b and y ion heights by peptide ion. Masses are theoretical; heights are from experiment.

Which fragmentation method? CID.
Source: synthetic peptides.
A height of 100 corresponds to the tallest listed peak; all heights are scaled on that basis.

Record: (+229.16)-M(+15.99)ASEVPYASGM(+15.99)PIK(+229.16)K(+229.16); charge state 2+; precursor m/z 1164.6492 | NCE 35
	376.276/4 y1
	377.206/2 b1
	448.243/2 b2
	535.275/2 b3
	664.317/22 b4
	733.534/15 y2
	734.934/3 y9++
	763.386/59 b5
	783.460/8 y10++
	832.994/6 y11++
	941.031/3 y13++
	943.670/26 y4
	977.015/9 b14++
	1023.502/8 b7
	1090.706/4 y5
	1094.539/8 b8
	1147.727/11 y6
	1181.571/5 b9
	1234.759/12 y7
	1238.592/5 b10
	1305.797/6 y8
	1385.628/13 b11
	1468.860/4 y9
	1565.913/100 y10
	1595.765/4 b13
	1664.981/16 y11
	1794.024/1 y12
	1881.056/2 y13
	1952.093/3 y14
	1953.023/8 b14

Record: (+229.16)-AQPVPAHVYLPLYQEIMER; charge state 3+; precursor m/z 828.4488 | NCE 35
	301.207/1 b1
	429.266/6 b2
	435.202/2 y3
	465.772/74 b7++
	515.306/86 b8++
	526.319/1 b3
	548.286/2 y4
	589.797/3 y9++
	596.837/71 b9++
	625.387/29 b4
	646.339/3 y10++
	653.379/68 b10++
	677.329/3 y5
	701.906/1 b11++
	722.440/1 b5
	758.448/3 b12++
	793.477/29 b6
	805.387/8 y6
	904.009/2 b14++
	930.536/12 b7
	968.451/14 y7
	1025.072/5 b16++
	1029.604/2 b8
	1081.535/4 y8
	1090.592/1 b17++
	1155.114/3 b18++
	1178.587/100 y9
	1192.668/1 b9
	1291.672/14 y10
	1305.752/4 b10
	1454.735/20 y11
	1553.803/4 y12

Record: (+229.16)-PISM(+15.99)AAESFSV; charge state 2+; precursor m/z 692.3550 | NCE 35
	439.219/15 y4
	440.307/20 b2
	527.339/10 b3
	568.261/15 y5
	639.298/10 y6
	674.374/100 b4
	745.412/15 b5
	816.449/30 b6
	944.403/15 y9
	945.491/55 b7
	1032.523/20 b8
	1179.592/10 b9

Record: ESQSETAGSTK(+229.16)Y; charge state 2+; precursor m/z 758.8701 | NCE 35
	345.140/2 b3
	432.173/1 b4
	478.766/2 y7++
	539.339/22 y2
	543.287/8 y8++
	561.215/8 b5
	586.803/2 y9++
	640.387/27 y3
	650.833/65 y10++
	662.263/10 b6
	668.333/100 b11++
	694.349/1 y11++
	727.419/51 y4
	733.300/18 b7
	784.440/63 y5
	790.321/6 b8
	855.477/24 y6
	877.353/9 b9
	956.525/31 y7
	978.401/4 b10
	1085.568/4 y8
	1172.600/7 y9

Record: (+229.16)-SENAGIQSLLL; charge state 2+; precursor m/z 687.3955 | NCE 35
	245.186/20 y2
	573.361/100 y5
	631.325/40 b4
	801.430/80 b6
	929.489/40 b7
	1129.605/100 b9

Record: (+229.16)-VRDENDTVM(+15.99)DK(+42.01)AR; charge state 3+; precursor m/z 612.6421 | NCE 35
	243.174/3 b2++
	246.156/1 y2
	300.687/31 b3++
	329.239/3 b1
	365.208/12 b4++
	416.262/39 y3
	422.230/5 b5++
	479.743/100 b6++
	485.340/1 b2
	530.267/14 b7++
	531.289/10 y4
	579.801/20 b8++
	600.367/8 b3
	653.319/5 b9++
	678.324/32 y5
	710.832/44 b10++
	729.409/2 b4
	777.392/5 y6
	795.885/8 b11++
	831.404/13 b12++
	843.452/1 b5
	878.440/28 y7
	958.479/2 b6
	993.467/3 y8
	1059.527/1 b7
	1107.510/2 y9
	1158.595/1 b8
	1236.552/3 y10